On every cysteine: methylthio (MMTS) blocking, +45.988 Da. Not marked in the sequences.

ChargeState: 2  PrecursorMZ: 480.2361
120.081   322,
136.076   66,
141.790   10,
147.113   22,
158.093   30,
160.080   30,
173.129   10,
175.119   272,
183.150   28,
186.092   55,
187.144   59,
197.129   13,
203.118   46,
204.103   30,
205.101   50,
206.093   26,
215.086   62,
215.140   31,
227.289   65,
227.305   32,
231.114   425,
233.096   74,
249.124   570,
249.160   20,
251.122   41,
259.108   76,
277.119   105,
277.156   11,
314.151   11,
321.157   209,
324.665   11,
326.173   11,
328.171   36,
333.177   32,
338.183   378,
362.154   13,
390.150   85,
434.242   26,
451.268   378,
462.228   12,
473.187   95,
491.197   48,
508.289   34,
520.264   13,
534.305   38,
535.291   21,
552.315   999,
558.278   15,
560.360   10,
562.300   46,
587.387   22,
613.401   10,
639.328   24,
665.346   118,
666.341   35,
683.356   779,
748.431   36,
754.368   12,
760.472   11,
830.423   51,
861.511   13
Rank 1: EFMTIYR (confidence 0.99)
PTMs: none
Chemical formula: C44H66N10O12S
Observed mass: 958.458 Da
Residues the ladder does not order: none
Peak assignments: 552.315 y4; 683.356 y5; 249.124 a2; 338.183 y2; 451.268 y3; 120.081 imm. F; 175.119 y1; 321.157 y2-NH3; 665.346 y5-H2O; 277.119 b2; 390.150 b3-H2O; 259.108 b2-H2O; 233.096 internal MT; 136.076 imm. Y; 215.086 internal MT-H2O; 187.144 internal TI-CO; 830.423 y6; 205.101 internal MT-CO; 491.197 b4-H2O; 534.305 y4-H2O; 333.177 y5-H2O²⁺; 215.140 internal TI; 158.093 y1-NH3; 434.242 y3-NH3; 535.291 y4-NH3; 249.160 internal IY-CO; 197.129 internal TI-H2O; 277.156 internal IY

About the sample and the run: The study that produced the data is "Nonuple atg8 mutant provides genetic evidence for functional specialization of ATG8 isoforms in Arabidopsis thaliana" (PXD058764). Material from Arabidopsis thaliana was analysed. Conditions of this sample: strain: Col-0; material: seedlings, 7-day-old; extract: streptavidin pull-down of biotinylated proteins, on-bead trypsin digest. Proteins were subjected to digestion with trypsin. Mass spectrometer Orbitrap Exploris 480, fragmentation HCD.